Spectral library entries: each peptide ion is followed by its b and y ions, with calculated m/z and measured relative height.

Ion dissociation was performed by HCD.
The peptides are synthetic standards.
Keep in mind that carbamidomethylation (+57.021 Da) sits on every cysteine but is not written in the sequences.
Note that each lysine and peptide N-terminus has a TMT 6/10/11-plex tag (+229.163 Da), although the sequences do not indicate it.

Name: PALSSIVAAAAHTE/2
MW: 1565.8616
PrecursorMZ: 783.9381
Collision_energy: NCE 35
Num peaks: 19
148.060 12 y1
249.108 15 y2
386.167 100 y3
398.260 31 b2
457.204 24 y4
511.344 40 b3
528.241 16 y5
598.376 24 b4
599.278 11 y6
659.888 31 b12^2
670.315 8 y7
685.408 57 b5
710.411 55 b13^2
798.492 97 b6
897.561 79 b7
968.598 77 b8
1039.635 81 b9
1110.672 81 b10
1181.709 68 b11

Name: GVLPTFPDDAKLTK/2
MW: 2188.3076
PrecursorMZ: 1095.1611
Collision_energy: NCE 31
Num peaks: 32
287.192 7 b1
376.276 11 y1
386.260 47 b2
477.323 7 y2
499.344 100 b3
590.407 6 y3
596.397 3 b4
673.408 8 y8^2
697.445 13 b5
746.942 4 y9^2
800.461 9 b11^2
844.513 26 b6
845.993 41 y11^2
857.003 8 b12^2
902.535 18 y12^2
907.527 8 b13^2
947.665 5 y4
952.069 3 y13^2
1018.703 39 y5
1056.593 17 b8
1133.729 24 y6
1171.620 25 b9
1242.657 2 b10
1248.756 2 y7
1345.809 40 y8
1492.878 8 y9
1593.925 5 y10
1599.915 2 b11
1690.978 46 y11
1712.999 2 b12
1804.062 6 y12
1814.046 2 b13

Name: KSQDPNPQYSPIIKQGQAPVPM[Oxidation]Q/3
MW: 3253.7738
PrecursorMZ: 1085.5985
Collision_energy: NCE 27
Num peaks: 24
147.076 1 y1
294.112 3 y2
391.165 100 y3
459.276 19 b4^2
564.824 4 b6^2
587.286 13 y5
658.323 4 y6
677.380 7 b8^2
758.912 8 b9^2
802.428 9 b10^2
826.474 2 y13^2
907.496 3 b12^2
917.546 12 b4
964.038 4 b13^2
971.461 1 y9
1064.077 2 y17^2
1128.641 5 b6
1142.667 4 b14^2
1206.696 4 b15^2
1235.207 1 b16^2
1299.236 5 b17^2
1328.719 1 y10
1334.755 12 b18^2
1432.816 24 b20^2

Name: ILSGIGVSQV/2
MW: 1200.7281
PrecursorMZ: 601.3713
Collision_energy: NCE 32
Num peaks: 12
118.086 2 y1
246.145 11 y2
333.177 14 y3
343.254 9 b1
456.338 8 b2
543.370 6 b3
600.392 31 b4
713.476 34 b5
770.497 100 b6
869.566 40 b7
956.598 17 b8
1084.656 1 b9